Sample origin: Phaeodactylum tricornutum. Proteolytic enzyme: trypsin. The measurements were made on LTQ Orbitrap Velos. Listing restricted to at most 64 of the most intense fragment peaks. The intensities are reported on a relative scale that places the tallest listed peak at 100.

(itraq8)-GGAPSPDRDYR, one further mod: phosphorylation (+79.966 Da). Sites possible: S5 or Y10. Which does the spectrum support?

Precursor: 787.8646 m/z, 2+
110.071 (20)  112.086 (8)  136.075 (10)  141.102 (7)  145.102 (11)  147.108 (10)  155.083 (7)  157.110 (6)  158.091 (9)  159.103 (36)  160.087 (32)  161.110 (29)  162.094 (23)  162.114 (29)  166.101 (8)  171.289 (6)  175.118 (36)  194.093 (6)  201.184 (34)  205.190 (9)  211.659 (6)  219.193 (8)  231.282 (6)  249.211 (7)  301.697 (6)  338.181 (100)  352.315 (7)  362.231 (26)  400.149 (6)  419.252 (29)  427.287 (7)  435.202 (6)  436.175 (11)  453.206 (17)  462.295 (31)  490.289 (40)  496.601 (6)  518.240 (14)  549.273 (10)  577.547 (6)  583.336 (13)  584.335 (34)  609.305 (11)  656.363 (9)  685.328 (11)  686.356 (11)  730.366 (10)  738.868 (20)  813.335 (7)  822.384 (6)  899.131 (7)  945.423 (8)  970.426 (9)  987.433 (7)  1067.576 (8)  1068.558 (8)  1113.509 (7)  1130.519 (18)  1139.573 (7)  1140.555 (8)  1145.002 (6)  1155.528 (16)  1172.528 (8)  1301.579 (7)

The evidence from y2 at 338.181, y3 at 453.206 and y4 at 609.305 fits S5 and not Y10. The peptide is (itraq8)-GGAPS(ph)PDRDYR, with the modification on S5.

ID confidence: 99%
Annotated peaks: 175.118 y1 | 338.181 y2 | 453.206 y3 | 609.305 y4 | 362.231 b1 | 419.252 b2 | 490.289 b3 | 158.091 y1-NH3 | 436.175 y3-NH3 | 656.363 b5-H3PO4 | 1139.573 b9-H3PO4 | 462.295 a3 | 738.868 precursor-H3PO4²⁺ | 112.086 imm R-NH3 | 136.075 imm Y